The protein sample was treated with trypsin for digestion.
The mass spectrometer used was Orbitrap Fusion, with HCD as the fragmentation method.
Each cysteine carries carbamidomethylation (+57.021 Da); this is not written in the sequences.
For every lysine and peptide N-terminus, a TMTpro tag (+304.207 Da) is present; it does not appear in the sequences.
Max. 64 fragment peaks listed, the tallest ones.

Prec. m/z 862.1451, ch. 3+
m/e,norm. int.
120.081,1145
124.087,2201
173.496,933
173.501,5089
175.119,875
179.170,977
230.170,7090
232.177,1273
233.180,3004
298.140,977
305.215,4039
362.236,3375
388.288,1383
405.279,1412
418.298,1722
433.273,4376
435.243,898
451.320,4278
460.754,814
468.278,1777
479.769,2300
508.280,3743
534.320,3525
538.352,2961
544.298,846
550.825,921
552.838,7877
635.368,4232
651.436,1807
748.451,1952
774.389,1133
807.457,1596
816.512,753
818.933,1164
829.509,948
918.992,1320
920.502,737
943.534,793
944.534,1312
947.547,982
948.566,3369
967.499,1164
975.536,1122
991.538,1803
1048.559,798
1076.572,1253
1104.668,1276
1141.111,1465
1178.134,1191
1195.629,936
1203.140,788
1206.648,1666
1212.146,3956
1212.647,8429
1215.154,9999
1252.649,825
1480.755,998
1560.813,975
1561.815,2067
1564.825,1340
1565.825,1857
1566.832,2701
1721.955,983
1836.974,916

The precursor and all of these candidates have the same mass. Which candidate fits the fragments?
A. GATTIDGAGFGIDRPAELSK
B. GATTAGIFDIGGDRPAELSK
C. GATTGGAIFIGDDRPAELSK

GATTIDGAGFGIDRPAELSK, listed as A.

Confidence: confident, 99%
Explained peaks: y7++ 552.838, b2+ 433.273, y1+ 451.320, b4+ 635.368, cleaved tag 305.215, b3+ 534.320, b1+ 362.236, y6+ 948.566, y2+ 538.352, b5+ 748.451, y3+ 651.436, b8+ 991.538, a2+ 405.279, y15++ 918.992, y7+ 1104.668, y18++ 1076.572, b14++ 818.933, b17++ 967.499, imm F 120.081, y16++ 975.536, b13+ 1480.755, y14+ 1721.955, internal PAE 298.140, b10+ 1195.629, y15+ 1836.974, b11+ 1252.649, b9+ 1048.559, b7+ 920.502